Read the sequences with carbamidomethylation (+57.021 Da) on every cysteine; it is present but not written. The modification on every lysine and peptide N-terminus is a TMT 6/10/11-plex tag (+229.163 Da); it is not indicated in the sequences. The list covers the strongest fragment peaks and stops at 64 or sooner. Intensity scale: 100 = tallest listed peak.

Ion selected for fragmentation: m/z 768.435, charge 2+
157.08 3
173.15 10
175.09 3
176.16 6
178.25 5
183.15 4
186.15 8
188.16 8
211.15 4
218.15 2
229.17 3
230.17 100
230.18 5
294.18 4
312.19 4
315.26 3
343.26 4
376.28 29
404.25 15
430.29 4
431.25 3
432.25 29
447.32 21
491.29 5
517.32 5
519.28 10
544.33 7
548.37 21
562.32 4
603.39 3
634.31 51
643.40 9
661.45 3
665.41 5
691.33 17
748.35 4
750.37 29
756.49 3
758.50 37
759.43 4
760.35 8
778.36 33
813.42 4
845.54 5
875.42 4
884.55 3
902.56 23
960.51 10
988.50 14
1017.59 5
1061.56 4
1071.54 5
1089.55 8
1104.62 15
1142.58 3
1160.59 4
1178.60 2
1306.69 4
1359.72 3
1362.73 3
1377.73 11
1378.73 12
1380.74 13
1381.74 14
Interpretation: W(+15.99)SDGSPLTAK (highly likely)
Elemental formula: C63[13C]8H112N14[15N]2O21
Calculated mass: 1534.8397 Da
Explained intensity: 76%
Bond coverage: 9 of 9
Protein: Extracellular solute-binding protein family 5 (Dhaf_3016, B8FZX8)
Residues: 108-117
Protein's organism: Desulfitobacterium hafniense
Order not shown by the fragments: none
Fragment ions: 376.28 y1+ | 447.32 y2+ | 548.37 y3+ | 661.45 y4+ | 758.50 y5+ | 845.54 y6+ | 902.56 y7+ | 1017.59 y8+ | 1104.62 y9+ | 432.25 b1+ | 519.28 b2+ | 634.31 b3+ | 691.33 b4+ | 778.36 b5+ | 875.42 b6+ | 988.50 b7+ | 1089.55 b8+ | 1160.59 b9+ | 430.29 y2-NH3+ | 884.55 y7-H2O+ | 760.35 b5-H2O+ | 1071.54 b8-H2O+ | 1142.58 b9-H2O+ | 404.25 a1+ | 491.29 a2+ | 750.37 a5+ | 960.51 a7+ | 1061.56 a8+ | 759.43 precursor-H2O++ | 183.15 PL-CO internal | 211.15 PL internal | 294.18 PLT-H2O internal | 312.19 PLT internal | 230.17 intact tag

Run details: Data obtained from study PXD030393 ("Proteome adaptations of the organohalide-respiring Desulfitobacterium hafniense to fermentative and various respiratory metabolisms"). Source organism: Desulfitobacterium hafniense DCB-2. Digested with trypsin. Precursors were fragmented using HCD; instrument: Orbitrap Fusion Lumos.